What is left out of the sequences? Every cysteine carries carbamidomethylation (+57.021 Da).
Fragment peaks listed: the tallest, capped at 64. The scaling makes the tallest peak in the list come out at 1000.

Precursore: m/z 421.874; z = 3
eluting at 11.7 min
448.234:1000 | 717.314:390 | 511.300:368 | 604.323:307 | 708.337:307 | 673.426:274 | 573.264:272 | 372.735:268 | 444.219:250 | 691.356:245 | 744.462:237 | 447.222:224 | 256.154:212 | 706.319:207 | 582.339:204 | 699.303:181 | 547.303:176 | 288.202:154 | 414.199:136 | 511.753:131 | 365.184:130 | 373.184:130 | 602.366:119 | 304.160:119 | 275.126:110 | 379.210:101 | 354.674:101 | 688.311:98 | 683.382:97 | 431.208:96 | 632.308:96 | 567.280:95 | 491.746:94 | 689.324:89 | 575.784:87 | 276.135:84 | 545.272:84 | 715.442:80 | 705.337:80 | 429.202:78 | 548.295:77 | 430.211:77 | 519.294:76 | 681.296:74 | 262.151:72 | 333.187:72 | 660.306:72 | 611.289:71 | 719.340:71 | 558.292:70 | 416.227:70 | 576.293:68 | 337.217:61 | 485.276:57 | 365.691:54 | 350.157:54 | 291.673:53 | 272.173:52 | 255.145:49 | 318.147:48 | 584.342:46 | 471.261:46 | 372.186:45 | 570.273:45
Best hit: TRDAESGVCLR
Confidence: 0.99
Also possible: -
Elemental formula: C49H86N18O19S
Calculated monoisotopic mass: 1262.6037 Da
Matched intensity: 41%
Backbone bonds with an ion: 7 of 10
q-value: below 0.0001
Protein match: histidine kinase (MXAN_0461, Q1DF42)
Peak assignments:
y3	448.234
b7	717.314
y5	604.323
b5	573.264
b4	444.219
y6	691.356
b7-18	699.303
y4	547.303
y2	288.202
b3	373.184
y3-17	431.208
prec^2+	632.308
a7	689.324
a5	545.272
GVCL internal	430.211
a4	416.227
b7-18^2+	350.157

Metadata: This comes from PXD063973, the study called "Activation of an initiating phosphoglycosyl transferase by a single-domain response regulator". Biological source: Myxococcus xanthus DK 1622. Sample conditions: strain: DK1622 background; material: cells. Proteolytic enzyme: trypsin. Which instrument and fragmentation? Orbitrap Exploris 480 and HCD.